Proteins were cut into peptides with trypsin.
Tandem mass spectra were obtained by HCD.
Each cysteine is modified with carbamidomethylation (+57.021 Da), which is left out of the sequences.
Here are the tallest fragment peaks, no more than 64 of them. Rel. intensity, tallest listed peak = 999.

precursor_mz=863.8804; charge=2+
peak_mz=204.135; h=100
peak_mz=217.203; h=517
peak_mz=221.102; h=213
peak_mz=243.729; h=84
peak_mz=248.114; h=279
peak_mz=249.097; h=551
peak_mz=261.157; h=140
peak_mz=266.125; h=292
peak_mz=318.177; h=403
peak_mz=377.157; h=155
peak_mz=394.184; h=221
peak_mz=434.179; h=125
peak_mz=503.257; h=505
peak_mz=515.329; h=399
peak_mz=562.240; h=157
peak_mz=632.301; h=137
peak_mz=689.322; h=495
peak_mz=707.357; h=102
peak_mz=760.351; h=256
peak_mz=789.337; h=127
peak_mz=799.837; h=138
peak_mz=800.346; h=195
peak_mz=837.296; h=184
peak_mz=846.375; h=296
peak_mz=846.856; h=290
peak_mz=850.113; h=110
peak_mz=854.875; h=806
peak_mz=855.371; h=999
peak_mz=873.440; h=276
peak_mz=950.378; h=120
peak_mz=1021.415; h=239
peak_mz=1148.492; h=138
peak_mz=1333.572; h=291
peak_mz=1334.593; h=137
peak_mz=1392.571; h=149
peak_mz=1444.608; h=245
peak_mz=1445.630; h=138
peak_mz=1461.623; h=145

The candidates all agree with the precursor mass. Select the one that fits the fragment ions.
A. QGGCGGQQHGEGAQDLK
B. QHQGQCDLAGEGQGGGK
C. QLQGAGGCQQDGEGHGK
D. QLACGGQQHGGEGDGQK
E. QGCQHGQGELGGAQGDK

The peptide is QHQGQCDLAGEGQGGGK (B). b and y ions with a match: 1 for A, 14 for B, 2 for C, 1 for D and 2 for E.

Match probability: 99%
Peak labels: 204.135 (y2), 248.114 (b2-H2O), 249.097 (b2-NH3), 261.157 (y3), 266.125 (b2), 318.177 (y4), 377.157 (b3-NH3), 394.184 (b3), 434.179 (b4-NH3), 503.257 (y6), 562.240 (b5-NH3), 632.301 (y7), 689.322 (y8), 760.351 (y9), 799.837 (y16++), 837.296 (b7-NH3), 854.875 (p-H2O++), 855.371 (p-NH3++), 873.440 (y10), 950.378 (b8-NH3), 1021.415 (b9-NH3), 1148.492 (y12), 1333.572 (y14), 1392.571 (b13-NH3), 1444.608 (y15-NH3), 1461.623 (y15)